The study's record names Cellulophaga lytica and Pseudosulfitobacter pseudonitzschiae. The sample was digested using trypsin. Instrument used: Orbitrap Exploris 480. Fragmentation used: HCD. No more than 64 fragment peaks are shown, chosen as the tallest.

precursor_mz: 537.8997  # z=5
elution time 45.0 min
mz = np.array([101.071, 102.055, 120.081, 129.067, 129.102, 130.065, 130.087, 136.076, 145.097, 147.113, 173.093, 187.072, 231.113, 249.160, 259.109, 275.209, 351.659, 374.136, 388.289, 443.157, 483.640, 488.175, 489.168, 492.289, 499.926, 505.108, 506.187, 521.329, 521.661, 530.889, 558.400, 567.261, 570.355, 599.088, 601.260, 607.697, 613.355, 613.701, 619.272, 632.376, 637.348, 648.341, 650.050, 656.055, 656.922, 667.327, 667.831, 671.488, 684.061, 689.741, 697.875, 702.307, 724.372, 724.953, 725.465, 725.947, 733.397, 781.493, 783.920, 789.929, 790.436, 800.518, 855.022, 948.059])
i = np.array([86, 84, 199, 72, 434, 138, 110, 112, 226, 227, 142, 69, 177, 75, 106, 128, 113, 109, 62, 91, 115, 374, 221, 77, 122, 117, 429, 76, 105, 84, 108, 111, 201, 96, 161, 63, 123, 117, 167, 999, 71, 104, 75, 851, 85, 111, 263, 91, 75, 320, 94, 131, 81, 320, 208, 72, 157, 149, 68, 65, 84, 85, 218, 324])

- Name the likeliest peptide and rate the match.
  {"QFDDITAGEFLHERLIELGLIKK": "confident, 99%"}

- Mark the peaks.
  147.113 (y1) | 275.209 (y2) | 388.289 (y3) | 558.400 (y5) | 671.488 (y6) | 800.518 (y7) | 724.953 (y12^2+) | 483.640 (y12^3+) | 781.493 (y13^2+) | 521.329 (y13^3+) | 855.022 (y14^2+) | 570.355 (y14^3+) | 948.059 (y16^2+) | 632.376 (y16^3+) | 656.055 (y17^3+) | 689.741 (y18^3+) | 506.187 (b4) | 619.272 (b5) | 129.102 (y1-H2O) | 130.087 (y1-NH3) | 259.109 (b2-NH3) | 374.136 (b3-NH3) | 488.175 (b4-H2O) | 489.168 (b4-NH3) | 601.260 (b5-H2O) | 702.307 (b6-H2O) | 101.071 (a1) | 129.067 (internal AG) | 145.097 (internal TA-CO) | 173.093 (internal TA) | 187.072 (internal GE) | 102.055 (E immonium) | 120.081 (F immonium) | 521.661 (y13^3+ isotope)

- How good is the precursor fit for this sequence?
  A theoretical m/z of 537.8980 puts the error at +3.1 ppm.